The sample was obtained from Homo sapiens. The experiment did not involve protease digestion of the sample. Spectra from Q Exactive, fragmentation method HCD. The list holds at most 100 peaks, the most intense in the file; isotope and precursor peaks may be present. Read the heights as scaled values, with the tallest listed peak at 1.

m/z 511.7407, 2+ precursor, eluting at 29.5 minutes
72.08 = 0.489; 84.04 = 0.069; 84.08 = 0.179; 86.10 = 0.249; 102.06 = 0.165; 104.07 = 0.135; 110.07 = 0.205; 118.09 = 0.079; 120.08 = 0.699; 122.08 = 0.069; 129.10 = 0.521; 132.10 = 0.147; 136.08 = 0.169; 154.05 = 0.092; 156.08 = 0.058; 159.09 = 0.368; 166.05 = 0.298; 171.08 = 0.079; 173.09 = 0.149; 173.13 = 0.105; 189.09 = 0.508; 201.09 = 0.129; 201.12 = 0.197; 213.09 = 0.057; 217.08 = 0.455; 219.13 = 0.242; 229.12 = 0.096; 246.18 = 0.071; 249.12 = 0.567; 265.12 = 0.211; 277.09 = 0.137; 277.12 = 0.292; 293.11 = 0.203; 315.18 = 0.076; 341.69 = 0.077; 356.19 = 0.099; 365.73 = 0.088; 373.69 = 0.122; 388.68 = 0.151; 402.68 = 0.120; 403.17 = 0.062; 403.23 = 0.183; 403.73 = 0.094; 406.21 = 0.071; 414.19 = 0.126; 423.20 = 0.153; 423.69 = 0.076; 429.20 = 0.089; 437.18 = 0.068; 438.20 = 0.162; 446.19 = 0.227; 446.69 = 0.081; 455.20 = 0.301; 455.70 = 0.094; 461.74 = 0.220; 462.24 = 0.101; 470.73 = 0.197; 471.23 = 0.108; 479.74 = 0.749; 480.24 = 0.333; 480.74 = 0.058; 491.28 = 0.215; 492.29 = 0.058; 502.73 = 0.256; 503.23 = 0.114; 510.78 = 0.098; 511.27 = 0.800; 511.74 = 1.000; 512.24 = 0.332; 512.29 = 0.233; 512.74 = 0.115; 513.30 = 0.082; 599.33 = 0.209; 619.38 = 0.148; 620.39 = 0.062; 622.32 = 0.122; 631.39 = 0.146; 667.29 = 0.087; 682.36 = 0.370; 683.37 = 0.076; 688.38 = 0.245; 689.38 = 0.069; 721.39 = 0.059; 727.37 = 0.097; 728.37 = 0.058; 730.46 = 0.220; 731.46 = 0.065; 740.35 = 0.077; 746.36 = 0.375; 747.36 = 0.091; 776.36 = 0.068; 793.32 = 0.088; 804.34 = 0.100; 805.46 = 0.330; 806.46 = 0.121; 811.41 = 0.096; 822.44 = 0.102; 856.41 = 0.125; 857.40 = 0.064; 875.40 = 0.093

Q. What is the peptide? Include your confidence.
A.
1. FEM[Oxidation]SRHSL [confident, 99%]

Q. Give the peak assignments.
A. Imm-E-H2O 84.04; Imm-L/I 86.10; Imm-E 102.06; Imm-H 110.07; Imm-F 120.08; y1 132.10; y2-H2O 201.12; y2 219.13; a2 249.12; b2 277.12; y6-CH4SO++ 341.69; y3 356.19; y6++ 373.69; b6++ 402.68; y7-CH4SO++ 406.21; y7-H2O++ 429.20; b7-H2O++ 437.18; y7++ 438.20; b7++ 446.19; b7++ 13C 446.69; p-CH4SO++ 479.74; p-CH4SO++ 13C 480.24; p-CH4SO++ 13C2 480.74; y5 599.33; b5 667.29; y6-CH4SO 682.36; y6-CH4SO 13C 683.37; b6-CH4SO 740.35; y6 746.36; y6 13C 747.36; b6 804.34; y7-CH4SO 811.41; y7-H2O 857.40; y7 875.40

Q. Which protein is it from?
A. HLA class II histocompatibility antigen gamma chain (CD74, P04233), residues 191 to 198.

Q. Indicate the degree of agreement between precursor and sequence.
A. The calculated value is m/z 511.7398, and the resulting error is +1.7 ppm.

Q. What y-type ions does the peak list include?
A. y1, y2, y3, y5, y6 and y7.